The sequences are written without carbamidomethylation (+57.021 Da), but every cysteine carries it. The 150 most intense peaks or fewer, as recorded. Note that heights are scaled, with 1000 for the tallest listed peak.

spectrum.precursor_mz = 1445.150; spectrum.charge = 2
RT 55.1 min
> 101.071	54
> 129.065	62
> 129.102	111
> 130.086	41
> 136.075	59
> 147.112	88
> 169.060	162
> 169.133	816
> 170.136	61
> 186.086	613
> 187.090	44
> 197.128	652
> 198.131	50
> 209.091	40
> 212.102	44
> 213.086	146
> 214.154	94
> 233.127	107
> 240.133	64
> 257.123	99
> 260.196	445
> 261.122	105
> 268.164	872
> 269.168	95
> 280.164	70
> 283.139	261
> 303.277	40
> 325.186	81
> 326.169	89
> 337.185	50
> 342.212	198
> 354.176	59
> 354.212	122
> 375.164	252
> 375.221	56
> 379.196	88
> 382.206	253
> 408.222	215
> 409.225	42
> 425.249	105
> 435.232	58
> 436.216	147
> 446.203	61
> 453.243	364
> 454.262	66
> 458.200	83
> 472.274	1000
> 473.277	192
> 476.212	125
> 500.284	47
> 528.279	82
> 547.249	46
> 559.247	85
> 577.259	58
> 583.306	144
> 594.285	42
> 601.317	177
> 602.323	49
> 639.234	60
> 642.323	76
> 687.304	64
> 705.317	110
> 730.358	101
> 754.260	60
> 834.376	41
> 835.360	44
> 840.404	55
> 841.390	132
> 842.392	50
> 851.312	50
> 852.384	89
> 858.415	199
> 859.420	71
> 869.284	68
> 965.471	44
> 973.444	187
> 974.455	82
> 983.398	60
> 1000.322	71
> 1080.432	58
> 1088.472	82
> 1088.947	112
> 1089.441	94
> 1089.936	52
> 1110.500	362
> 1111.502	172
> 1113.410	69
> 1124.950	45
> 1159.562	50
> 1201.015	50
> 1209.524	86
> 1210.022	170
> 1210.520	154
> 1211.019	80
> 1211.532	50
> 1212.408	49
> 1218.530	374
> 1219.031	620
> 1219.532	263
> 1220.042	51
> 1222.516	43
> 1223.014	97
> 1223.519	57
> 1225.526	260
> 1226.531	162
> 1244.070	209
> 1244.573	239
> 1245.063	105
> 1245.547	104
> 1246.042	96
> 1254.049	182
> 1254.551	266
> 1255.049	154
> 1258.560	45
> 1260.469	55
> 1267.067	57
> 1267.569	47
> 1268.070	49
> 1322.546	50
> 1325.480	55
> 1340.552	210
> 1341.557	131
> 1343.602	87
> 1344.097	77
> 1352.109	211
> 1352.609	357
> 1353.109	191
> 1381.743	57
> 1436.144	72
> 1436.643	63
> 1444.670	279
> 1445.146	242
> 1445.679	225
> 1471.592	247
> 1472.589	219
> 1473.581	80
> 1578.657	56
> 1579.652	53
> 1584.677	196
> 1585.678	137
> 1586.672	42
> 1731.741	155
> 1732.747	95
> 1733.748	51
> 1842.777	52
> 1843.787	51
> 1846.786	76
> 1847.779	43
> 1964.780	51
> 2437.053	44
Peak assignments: 101.071 imm. Q, 129.102 y1-H2O, 130.086 y1-NH3, 136.075 imm. Y, 147.112 y1, 169.060 b2-NH3, 169.133 int. PV-CO, 170.136 int. PV-CO 13C, 186.086 b2, 187.090 b2 13C, 197.128 int. PV, 198.131 int. PV 13C, 213.086 int. PD, 233.127 int. PY-CO, 260.196 y2, 261.122 int. PY, 268.164 int. PVA, 269.168 int. PVA 13C, 283.139 b3, 325.186 int. QPV, 326.169 int. PDL, 354.212 a4, 375.164 int. PYN, 375.221 y3, 382.206 b4, 425.249 a5, 435.232 b5-H2O, 436.216 b5-NH3, 446.203 int. APYN, 453.243 b5, 454.262 y4-H2O, 472.274 y4, 473.277 y4 13C, 476.212 int. PYNT, 528.279 int. PVAPY, 577.259 int. PYNTT, 583.306 y5-H2O, 601.317 y5, 602.323 y5 13C, 642.323 int. PVAPYN, 705.317 int. PYNTTQ, 730.358 y6, 840.404 y7-H2O, 841.390 y7-NH3, 842.392 y7-NH3 13C, 858.415 y7, 859.420 y7 13C, 973.444 y8, 974.455 y8 13C, 1088.472 y18²⁺, 1110.500 y9, 1111.502 y9 13C, 1209.524 y20-H2O²⁺, 1210.022 y20-NH3²⁺, 1210.520 y20-NH3²⁺ 13C, 1211.019 y20-NH3²⁺ 13C2, 1218.530 y20²⁺, 1219.031 y20²⁺ 13C, 1219.532 y20²⁺ 13C2, 1220.042 y20²⁺ 13C3, 1225.526 y10, 1226.531 y10 13C, 1254.049 y21²⁺, 1254.551 y21²⁺ 13C, 1255.049 y21²⁺ 13C2, 1322.546 y11-H2O, 1340.552 y11, 1341.557 y11 13C, 1343.602 y23-NH3²⁺, 1344.097 y23-NH3²⁺ 13C, 1352.109 y23²⁺, 1352.609 y23²⁺ 13C, 1353.109 y23²⁺ 13C2, 1436.144 prec-NH3²⁺, 1436.643 prec-NH3²⁺ 13C, 1471.592 y12, 1472.589 y12 13C, 1473.581 y12 13C2, 1584.677 y13, 1585.678 y13 13C, 1586.672 y13 13C2, 1731.741 y14, 1732.747 y14 13C, 1733.748 y14 13C2, 1842.777 y15-NH3, 1843.787 y15-NH3 13C
Top hit: GQPVAPYNTTQFLMDDHDQEEPDLK as its M+1 isotope
Probability: 90%
Modified residues: none
Calculated mass: 2887.2971 Da
Matched intensity: 75%
Backbone bonds with an ion: 19 of 24
Protein: Protein HEXIM1 (HEXIM1, O94992)
Neutral mass: 2888.285 Da (M+1 peak)
Order taken from the database: G1-Q2, P6-Y7, N8-Q11

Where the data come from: Sample source (organism): Homo sapiens. Recorded for this sample: strain: HEK293; material: cells; extract: total proteome; method: SILAC labelling; fraction: 10. Enzymatic digestion was performed using trypsin. Ions fragmented via HCD.